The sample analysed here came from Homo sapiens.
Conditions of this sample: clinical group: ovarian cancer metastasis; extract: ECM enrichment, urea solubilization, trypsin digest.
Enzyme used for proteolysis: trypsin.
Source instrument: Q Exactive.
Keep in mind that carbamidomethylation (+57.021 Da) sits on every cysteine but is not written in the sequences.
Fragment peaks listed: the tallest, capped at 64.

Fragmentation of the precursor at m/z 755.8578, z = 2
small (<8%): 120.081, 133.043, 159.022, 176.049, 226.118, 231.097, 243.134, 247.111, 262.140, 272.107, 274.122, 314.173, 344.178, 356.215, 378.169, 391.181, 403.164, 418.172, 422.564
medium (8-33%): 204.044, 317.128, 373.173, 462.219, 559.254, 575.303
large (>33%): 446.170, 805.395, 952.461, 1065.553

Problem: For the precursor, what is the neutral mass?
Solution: Evaluating 2 × (m/z − 1.00728) gives 1509.701 Da.

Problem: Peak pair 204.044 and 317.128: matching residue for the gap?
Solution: The difference is 113.084, which corresponds to leucine or isoleucine (L/I), residue mass 113.084.

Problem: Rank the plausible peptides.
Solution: [+43.0058]-CLELFTELAEDK (fairly high, 90%)

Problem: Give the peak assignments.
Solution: immonium F (120.081) | immonium C(cam) (133.043) | a1+ (176.049) | b1+ (204.044) | int TE (231.097) | int LE (243.134) | y2+ (262.140) | int ELA (314.173) | b2+ (317.128) | y3-H2O+ (373.173) | int FTE (378.169) | y3+ (391.181) | a3+ (418.172) | b3+ (446.170) | y4+ (462.219) | b4+ (559.254) | y5+ (575.303) | y7+ (805.395) | y8+ (952.461) | y9+ (1065.553)

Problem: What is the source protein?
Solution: Heat shock protein HSP 90-alpha (HSP90AA1, P07900), residues 420 to 431.